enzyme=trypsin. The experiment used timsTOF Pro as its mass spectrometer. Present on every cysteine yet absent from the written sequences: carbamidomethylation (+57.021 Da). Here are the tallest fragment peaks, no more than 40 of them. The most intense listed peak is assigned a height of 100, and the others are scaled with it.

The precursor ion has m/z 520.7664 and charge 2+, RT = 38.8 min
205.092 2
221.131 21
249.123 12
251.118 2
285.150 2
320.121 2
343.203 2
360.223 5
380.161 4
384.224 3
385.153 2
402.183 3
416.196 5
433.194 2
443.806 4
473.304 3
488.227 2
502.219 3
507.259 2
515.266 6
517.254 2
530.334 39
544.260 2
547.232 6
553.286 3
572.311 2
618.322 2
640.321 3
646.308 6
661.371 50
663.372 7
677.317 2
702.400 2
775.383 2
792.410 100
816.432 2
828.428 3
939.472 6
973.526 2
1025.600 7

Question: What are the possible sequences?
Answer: {"TFMMGLNVK": "99%"}

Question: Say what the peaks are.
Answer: 221.131 a2; 249.123 b2; 343.203 y3-NH3; 360.223 y3; 380.161 b3; 384.224 int GLNV; 416.196 int MGLN; 433.194 int MMGL; 473.304 y4; 530.334 y5; 661.371 y6; 775.383 y7-NH3; 792.410 y7; 939.472 y8